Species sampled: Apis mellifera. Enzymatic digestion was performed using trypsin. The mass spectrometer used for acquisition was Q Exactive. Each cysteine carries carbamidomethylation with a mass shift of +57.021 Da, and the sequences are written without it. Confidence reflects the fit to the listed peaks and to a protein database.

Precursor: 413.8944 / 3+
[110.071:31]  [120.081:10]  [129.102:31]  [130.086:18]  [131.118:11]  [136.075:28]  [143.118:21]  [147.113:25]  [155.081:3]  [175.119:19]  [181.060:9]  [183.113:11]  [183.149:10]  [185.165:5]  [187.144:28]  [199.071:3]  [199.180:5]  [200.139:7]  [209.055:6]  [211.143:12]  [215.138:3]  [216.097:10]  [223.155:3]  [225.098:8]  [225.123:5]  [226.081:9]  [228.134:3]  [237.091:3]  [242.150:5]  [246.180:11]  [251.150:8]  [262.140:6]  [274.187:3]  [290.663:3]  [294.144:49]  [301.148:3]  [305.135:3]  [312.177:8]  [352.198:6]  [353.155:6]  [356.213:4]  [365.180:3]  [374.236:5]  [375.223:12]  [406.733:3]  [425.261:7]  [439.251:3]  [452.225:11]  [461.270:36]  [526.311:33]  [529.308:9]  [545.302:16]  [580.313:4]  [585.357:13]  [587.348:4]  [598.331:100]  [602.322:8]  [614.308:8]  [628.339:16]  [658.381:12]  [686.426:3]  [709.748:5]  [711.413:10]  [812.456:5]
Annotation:
y5: 598.331
y4: 461.270
immonium H: 110.071
y1-H2O: 129.102
y1: 147.113
y1-NH3: 130.086
internal-HSQV: 452.225
y2: 246.180
a2: 216.097
y6: 711.413
b2-H2O: 226.081
internal-TIH: 352.198
internal-HSQ: 353.155
y3: 374.236
y7: 812.456
y5-H2O: 580.313
y6²⁺: 356.213
y5-H2O²⁺: 290.663
y7²⁺: 406.733
Candidates, best first:
1. ENLATIHSQVK | 0.99
Modified residues: none | Elemental formula: C53H90N16O18 | Theoretical neutral mass: 1238.6619 Da | Precursor error: -0.4 ppm | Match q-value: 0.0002 | Protein: ATP synthase subunit b (102654955, A0A7M7GTP4) | Residues: 173-183 | Order not shown by the fragments: E1-A4